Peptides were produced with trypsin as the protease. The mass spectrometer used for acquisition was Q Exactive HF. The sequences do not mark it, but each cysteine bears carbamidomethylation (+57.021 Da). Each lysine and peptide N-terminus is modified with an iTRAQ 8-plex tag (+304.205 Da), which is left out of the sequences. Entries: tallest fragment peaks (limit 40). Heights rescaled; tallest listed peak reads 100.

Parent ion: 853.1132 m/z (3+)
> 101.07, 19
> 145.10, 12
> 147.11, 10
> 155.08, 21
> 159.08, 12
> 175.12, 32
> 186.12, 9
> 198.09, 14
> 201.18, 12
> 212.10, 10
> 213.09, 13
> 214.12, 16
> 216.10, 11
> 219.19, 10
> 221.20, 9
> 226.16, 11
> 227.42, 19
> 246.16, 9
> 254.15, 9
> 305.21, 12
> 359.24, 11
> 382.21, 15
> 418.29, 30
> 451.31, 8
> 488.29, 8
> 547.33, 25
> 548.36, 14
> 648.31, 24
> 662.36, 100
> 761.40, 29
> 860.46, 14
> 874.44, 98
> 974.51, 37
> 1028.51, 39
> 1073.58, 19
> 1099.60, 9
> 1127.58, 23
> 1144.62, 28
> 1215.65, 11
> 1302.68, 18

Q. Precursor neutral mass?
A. First m/z − 1.00728, then × 3: 2556.318 Da.

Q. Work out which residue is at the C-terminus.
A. Arginine (R).

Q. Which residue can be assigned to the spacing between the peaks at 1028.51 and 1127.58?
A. The residue matching the gap of 99.07 is valine (V), residue mass 99.07.

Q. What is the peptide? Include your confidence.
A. LEDPDPGVQSAAVNVICELAR
Assignment confidence: secure

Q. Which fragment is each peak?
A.
- 101.07: Imm-Q
- 155.08: int. PG
- 159.08: int. SA
- 175.12: y1
- 186.12: int. VN-CO
- 198.09: int. QS-H2O
- 213.09: int. DP
- 214.12: int. VN
- 216.10: int. QS
- 246.16: y2
- 254.15: int. PGV
- 359.24: y3
- 382.21: int. PGVQ
- 418.29: b1
- 488.29: y4
- 547.33: b2
- 648.31: y5
- 662.36: b3
- 761.40: y6
- 860.46: y7
- 874.44: b5
- 974.51: y8
- 1028.51: b7
- 1073.58: y9
- 1099.60: a8
- 1127.58: b8
- 1144.62: y10
- 1215.65: y11
- 1302.68: y12